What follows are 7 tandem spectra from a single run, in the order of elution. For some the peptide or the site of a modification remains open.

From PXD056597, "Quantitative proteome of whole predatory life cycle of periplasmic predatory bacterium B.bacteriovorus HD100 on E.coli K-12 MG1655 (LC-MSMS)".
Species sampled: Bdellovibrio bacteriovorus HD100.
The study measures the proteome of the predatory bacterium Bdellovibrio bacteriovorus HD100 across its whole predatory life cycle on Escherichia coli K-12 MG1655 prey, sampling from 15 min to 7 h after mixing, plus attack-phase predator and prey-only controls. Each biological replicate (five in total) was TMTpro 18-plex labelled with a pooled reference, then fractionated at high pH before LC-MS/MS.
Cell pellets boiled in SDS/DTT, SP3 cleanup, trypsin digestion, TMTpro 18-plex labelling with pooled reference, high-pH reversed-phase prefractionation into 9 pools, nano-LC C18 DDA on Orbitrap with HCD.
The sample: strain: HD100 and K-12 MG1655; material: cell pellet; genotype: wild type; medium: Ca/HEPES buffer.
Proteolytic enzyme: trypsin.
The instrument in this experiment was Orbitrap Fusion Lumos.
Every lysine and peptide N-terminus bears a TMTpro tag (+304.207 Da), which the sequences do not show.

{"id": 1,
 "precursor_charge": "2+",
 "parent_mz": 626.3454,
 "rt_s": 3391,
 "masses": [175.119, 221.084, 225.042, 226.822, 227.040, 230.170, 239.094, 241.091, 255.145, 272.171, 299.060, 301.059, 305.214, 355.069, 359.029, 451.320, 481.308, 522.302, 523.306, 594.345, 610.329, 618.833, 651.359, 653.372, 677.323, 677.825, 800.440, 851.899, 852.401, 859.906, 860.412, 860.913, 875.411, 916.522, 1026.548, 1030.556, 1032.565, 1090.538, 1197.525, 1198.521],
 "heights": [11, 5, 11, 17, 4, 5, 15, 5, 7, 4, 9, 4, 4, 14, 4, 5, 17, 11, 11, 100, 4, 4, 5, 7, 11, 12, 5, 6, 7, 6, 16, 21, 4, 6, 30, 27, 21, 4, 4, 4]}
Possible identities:
* M[Oxidation]FPGINPR | 0.90
Chemical formula: C50[13C]7H91N13[15N]2O14S
Neutral mass: 1250.676 Da
Order not fixed by the main ion series: P3-N6
Ion assignments:
y1	175.119
y2	272.171
y6	653.372
y7	800.440
y2-17	255.145
b6-64	916.522
prec-64^2	594.345
tag ion	305.214

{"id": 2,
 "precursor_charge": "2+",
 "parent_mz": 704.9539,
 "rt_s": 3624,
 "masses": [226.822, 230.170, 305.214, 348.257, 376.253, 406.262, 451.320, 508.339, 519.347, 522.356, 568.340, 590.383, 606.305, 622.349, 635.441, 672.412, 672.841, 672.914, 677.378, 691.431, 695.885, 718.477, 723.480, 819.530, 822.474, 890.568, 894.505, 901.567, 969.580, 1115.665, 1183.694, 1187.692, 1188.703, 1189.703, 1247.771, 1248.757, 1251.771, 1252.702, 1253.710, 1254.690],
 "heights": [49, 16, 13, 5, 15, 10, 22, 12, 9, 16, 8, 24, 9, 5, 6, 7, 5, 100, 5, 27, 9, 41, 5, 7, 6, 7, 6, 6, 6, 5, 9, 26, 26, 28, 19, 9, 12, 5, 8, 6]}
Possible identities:
* TLATPIGK | 0.99
Chemical formula: C52[13C]14H115N11[15N]4O17
Neutral mass: 1407.893 Da
Order not fixed by the main ion series: P5-I6
Ion assignments:
y1	451.320
y2	508.339
y4	718.477
y5	819.530
y6	890.568
b1	406.262
b2	519.347
b3	590.383
b4	691.431
b6	901.567
tag ion	305.214

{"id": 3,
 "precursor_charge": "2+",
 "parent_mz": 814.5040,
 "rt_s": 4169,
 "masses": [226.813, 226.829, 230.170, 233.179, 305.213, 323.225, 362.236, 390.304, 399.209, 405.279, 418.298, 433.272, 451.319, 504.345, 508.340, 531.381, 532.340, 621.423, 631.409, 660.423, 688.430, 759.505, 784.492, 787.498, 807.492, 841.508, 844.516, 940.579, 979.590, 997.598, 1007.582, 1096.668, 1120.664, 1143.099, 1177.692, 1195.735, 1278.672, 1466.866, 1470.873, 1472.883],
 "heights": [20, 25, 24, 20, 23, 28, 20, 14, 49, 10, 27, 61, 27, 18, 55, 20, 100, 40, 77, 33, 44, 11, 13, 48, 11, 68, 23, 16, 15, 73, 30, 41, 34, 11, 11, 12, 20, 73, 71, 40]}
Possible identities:
* GAVVGVGYLGK | 0.99
Chemical formula: C63[13C]14H128N14[15N]4O19
Neutral mass: 1626.993 Da
Order not fixed by the main ion series: none
Ion assignments:
y1	451.319
y2	508.340
y3	621.423
y4	784.492
y5	841.508
y6	940.579
y7	997.598
y8	1096.668
y9	1195.735
b1	362.236
b2	433.272
b3	532.340
b4	631.409
b5	688.430
b6	787.498
b7	844.516
b8	1007.582
b9	1120.664
b10	1177.692
a2	405.279
a3	504.345
a6	759.505
a8	979.590
tag ion	305.213

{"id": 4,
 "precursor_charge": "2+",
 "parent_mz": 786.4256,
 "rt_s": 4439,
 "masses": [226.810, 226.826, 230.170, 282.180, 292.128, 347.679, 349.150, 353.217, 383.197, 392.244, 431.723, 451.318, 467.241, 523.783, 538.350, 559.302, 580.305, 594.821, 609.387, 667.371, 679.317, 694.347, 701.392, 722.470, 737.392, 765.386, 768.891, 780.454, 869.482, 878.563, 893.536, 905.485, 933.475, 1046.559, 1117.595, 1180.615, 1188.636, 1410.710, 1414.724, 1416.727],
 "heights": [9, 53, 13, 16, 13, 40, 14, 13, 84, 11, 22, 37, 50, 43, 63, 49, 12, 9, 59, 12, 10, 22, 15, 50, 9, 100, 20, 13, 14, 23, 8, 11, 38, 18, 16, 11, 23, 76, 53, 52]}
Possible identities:
* SFQLITQMSGR | 0.90
Chemical formula: C62[13C]7H115N17[15N]2O20S
Neutral mass: 1570.837 Da
Order not fixed by the main ion series: F2-Q3, T6-R11
Ion assignments:
y6	679.317
y8	905.485
y10	1180.615
b1	392.244
b3	667.371
b4	780.454
b5	893.536
Probable second peptide in the scan: AGM[Oxidation]NAPAIAAYQGVLASK, charge 3, m/z 786.44; its peaks: y1 451.318, y2 538.350, b3 580.305, y3 609.387, b4 694.347, y4 722.470, b5 765.386, y6 878.563, b7 933.475, b8 1046.559, b9 1117.595, b10 1188.636

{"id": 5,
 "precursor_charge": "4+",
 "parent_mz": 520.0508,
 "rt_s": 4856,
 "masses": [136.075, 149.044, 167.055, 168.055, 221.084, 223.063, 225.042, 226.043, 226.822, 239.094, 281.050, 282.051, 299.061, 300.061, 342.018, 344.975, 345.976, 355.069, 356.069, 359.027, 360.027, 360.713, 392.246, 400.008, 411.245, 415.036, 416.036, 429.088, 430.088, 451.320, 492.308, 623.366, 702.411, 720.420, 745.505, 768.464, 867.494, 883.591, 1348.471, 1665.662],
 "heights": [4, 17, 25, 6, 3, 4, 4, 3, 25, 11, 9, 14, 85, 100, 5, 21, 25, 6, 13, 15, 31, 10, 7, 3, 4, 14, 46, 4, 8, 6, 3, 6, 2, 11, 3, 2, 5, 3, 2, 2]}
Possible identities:
* SIGGTFIYTIPGDK | 0.45
* SIGGTFIYTLPGDK | 0.45
I/L variants: identical fragment masses.
Neutral mass: 2076.174 Da
Ion assignments, assuming the first:
y1	451.320
y3	623.366
y4^2	360.713
b1	392.246
b5	720.420
b6	867.494
b5-18	702.411
immonium Y	136.075

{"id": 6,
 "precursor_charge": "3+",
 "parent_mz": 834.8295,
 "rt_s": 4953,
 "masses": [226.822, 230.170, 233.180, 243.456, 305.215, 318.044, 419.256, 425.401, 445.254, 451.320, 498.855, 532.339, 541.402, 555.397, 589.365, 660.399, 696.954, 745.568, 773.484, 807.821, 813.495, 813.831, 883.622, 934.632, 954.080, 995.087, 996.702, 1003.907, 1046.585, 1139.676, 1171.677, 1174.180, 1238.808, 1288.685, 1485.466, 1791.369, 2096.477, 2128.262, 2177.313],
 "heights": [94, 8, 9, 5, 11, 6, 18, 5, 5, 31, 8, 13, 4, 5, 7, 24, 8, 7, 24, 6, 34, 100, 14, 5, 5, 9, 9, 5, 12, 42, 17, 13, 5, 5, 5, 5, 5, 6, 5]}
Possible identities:
* NIGAISADAM[Oxidation]EILKK | 0.99
Chemical formula: C92[13C]21H195N21[15N]6O32S
Neutral mass: 2501.467 Da
Order not fixed by the main ion series: S6-D8, A9-E11
Ion assignments:
y1	451.320
y2	883.622
y3	996.702
y3^2	498.855
y4^2	555.397
b1	419.256
b2	532.339
b3	589.365
b4	660.399
b5	773.484
b8	1046.585
prec-64^3	813.495
tag ion	305.215

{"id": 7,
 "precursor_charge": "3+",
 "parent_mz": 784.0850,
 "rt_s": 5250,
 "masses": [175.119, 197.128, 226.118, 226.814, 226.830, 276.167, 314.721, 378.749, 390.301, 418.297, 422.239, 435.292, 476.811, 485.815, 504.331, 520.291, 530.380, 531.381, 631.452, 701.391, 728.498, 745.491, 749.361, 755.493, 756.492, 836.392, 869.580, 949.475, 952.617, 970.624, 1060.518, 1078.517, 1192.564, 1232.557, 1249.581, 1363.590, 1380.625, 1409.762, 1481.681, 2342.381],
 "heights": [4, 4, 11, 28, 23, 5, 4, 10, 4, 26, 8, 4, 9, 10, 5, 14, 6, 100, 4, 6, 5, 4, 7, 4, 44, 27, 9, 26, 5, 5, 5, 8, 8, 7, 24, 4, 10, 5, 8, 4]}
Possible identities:
* LLPQITMGNELSNDMLTR | 0.99
Chemical formula: C94[13C]7H173N25[15N]2O32S2
Neutral mass: 2349.233 Da
Order not fixed by the main ion series: P3-Q4, N13-D14, M15-L16
Ion assignments:
y1	175.119
y2	276.167
y4	520.291
y6	749.361
y7	836.392
y8	949.475
y9	1078.517
y10	1192.564
y11	1249.581
y12	1380.625
y13	1481.681
b1	418.297
b2	531.381
b4	756.492
b5	869.580
b6	970.624
y9-18	1060.518
y11-17	1232.557
y12-17	1363.590
b6-18	952.617
a1	390.301
a4	728.498
internal PQ	226.118